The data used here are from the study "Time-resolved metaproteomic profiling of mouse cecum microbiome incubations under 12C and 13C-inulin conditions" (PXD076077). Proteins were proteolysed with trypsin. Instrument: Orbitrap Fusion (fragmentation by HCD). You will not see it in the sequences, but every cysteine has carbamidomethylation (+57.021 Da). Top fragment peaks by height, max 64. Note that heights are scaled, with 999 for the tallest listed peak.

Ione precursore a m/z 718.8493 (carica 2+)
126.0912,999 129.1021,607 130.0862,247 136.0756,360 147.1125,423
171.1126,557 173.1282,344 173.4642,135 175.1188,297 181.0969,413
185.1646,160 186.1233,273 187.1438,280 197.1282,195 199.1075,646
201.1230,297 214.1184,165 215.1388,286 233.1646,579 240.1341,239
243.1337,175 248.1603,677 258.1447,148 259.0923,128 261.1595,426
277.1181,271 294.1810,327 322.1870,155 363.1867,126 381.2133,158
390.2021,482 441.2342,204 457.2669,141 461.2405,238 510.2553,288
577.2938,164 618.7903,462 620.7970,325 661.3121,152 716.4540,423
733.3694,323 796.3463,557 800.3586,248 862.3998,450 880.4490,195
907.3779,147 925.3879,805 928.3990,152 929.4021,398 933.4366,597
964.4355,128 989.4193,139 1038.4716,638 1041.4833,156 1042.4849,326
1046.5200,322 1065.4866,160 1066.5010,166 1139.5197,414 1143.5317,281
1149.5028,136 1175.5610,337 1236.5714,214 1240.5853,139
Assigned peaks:
ion	m/z
y1 +K	147.1125
y2 +T	248.1603
y3 +D	363.1867
y4 +F	510.2553
y7 +GND	796.3463
y8 +E	925.3879
y9 +I	1038.4716
y10 +T	1139.5197
y11 +P	1236.5714
y11++	618.7903
b2 +LS	201.1230
y1-H2O	129.1021
y1-NH3	130.0862
y8-H2O	907.3779
b4-H2O	381.2133
a2	173.1282
internal PTIE	441.2342
Leading candidate: LSPTIEGNDFDTK [99%]
Mods: none; Calculated monoisotopic mass: 1435.6831 Da; Precursor error: +0.7 ppm; Explained intensity: 32%; Cleavages seen: 9 of 12; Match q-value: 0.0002; Observed mass: 1435.684 Da; Order not fixed by the main ion series: L1-S2, G7-D9